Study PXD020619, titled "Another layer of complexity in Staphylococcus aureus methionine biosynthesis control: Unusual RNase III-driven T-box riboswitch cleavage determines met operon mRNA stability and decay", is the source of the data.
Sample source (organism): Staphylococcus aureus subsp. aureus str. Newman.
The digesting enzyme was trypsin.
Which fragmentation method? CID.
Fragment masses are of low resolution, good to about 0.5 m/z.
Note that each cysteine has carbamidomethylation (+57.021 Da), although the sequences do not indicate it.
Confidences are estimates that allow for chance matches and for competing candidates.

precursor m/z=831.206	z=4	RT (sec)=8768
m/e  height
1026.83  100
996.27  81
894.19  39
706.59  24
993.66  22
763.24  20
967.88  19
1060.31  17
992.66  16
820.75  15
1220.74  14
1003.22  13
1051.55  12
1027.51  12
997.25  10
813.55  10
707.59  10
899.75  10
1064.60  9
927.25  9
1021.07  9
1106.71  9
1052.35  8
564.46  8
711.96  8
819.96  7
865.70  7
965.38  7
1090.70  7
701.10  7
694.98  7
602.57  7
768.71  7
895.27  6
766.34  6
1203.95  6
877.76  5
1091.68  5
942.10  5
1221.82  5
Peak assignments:
- 706.59: y13^2+
- 763.24: y14^2+ +I
- 820.75: y15^2+ +D
- 894.19: y16^2+ +F
- 967.88: y17^2+ +F
- 996.27: y18^2+ +G
- 1060.31: y19^2+ +Q
- 819.96: y22^3+ +PQI
- 965.38: y26^3+
- 1003.22: y27^3+ +L
- 1026.83: y28^3+ +A
- 1064.60: y29^3+ +I
- 865.70: b8
- 1090.70: b10 +PQ
- 602.57: b11^2+ +I
- 694.98: b13^2+ +QG
- 899.75: b16^2+ +FFD
- 1091.68: b10 13C
What it could be:
* MIALDLHAPQIQGFFDIPIDHLMGVPILAK(+8) (confidence 90%)
PTMs: a heavy SILAC label on K30; Formula: C149[13C]6H245N35[15N]2O39S2; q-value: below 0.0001; From protein: Ribose-phosphate pyrophosphokinase (prs, P65236); Protein positions: 131-160; Taxon: Staphylococcus aureus; Measured neutral mass: 3320.795 Da; Order taken from the database: D5-A8, P9-Q10, P18-K30